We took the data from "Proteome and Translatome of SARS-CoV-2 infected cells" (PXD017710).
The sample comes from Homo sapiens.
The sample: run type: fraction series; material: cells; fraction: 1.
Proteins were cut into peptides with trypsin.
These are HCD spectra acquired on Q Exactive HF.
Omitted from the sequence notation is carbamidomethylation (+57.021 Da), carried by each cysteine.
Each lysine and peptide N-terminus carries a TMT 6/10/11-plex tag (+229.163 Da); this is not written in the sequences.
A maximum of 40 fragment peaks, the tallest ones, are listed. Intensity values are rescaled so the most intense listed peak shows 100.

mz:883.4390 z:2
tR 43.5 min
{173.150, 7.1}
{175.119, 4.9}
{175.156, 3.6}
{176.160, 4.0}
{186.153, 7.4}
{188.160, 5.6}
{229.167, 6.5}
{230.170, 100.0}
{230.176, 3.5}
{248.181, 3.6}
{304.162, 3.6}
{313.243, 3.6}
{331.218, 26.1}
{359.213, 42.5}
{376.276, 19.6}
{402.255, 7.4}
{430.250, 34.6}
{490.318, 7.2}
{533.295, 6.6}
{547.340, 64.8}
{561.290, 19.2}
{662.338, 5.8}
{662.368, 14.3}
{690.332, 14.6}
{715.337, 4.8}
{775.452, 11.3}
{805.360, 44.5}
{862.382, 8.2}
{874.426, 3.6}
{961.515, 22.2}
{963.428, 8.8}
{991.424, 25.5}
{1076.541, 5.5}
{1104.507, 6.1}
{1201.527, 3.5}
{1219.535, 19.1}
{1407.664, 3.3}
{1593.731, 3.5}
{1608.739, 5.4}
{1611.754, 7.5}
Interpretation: EAMEDGEIDGNK - 99%
Chemical formula: C67[13C]8H122N16[15N]2O28S; Mass error: +1.6 ppm; Share of listed intensity explained: 88%; Source protein: Nucleolin (NCL, P19338); Location: 628-639; Organism: Homo sapiens; Neutral mass: 1764.863 Da; Stretches of unproven order: none
Ions assigned:
230.170 cleaved tag
331.218 a1+
359.213 b1+
376.276 y1+
402.255 a2+
430.250 b2+
490.318 y2+
533.295 a3+
547.340 y3+
561.290 b3+
662.338 a4+
662.368 y4+
690.332 b4+
775.452 y5+
805.360 b5+
862.382 b6+
874.426 p-H2O++
961.515 y7+
963.428 a7+
991.424 b7+
1076.541 y8+
1104.507 b8+
1201.527 b9-H2O+
1219.535 b9+
1407.664 y11+